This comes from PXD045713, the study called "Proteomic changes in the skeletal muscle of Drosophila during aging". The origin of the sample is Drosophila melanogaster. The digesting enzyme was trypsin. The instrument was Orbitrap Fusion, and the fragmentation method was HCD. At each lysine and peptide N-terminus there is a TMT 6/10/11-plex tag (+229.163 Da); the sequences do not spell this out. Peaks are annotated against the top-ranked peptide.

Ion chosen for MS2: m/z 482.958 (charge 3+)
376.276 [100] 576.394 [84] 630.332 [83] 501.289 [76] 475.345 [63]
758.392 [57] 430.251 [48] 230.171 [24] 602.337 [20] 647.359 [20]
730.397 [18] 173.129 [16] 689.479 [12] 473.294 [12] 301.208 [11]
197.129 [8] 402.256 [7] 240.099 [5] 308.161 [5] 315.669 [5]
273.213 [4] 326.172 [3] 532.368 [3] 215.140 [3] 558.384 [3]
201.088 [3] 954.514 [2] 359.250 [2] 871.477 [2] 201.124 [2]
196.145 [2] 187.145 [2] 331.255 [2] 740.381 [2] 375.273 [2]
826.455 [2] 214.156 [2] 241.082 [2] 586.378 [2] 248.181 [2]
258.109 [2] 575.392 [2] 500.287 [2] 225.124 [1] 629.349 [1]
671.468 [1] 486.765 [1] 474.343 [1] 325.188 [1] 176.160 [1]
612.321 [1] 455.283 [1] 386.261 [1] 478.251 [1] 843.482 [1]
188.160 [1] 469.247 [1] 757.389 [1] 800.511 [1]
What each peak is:
376.276 y1 +K
475.345 y2 +V
576.394 y3 +T
689.479 y4 +I
301.208 b1 +A
430.251 b2 +E
501.289 b3 +A
630.332 b4 +E
758.392 b5 +Q
871.477 b6 +I
359.250 y1-17
558.384 y3-18
671.468 y4-18
800.511 y5-17
612.321 b4-18
740.381 b5-18
954.514 b7-18
273.213 a1
402.256 a2
473.294 a3
602.337 a4
730.397 a5
843.482 a6
173.129 internal TV-28
187.145 internal IT-28
197.129 internal IT-18
201.088 internal EA
201.124 internal TV
215.140 internal IT
240.099 internal EQ-18
258.109 internal EQ
230.171 whole tag
Ranked matches:
1) AEAEQITVK (firm)
Mods: only the fixed ones
Molecular formula: C58[13C]8H113N13[15N]2O20
Monoisotopic mass: 1445.8495 Da
From protein: Cytochrome c1, heme protein, mitochondrial (Cyt-c1, Q9VRL0)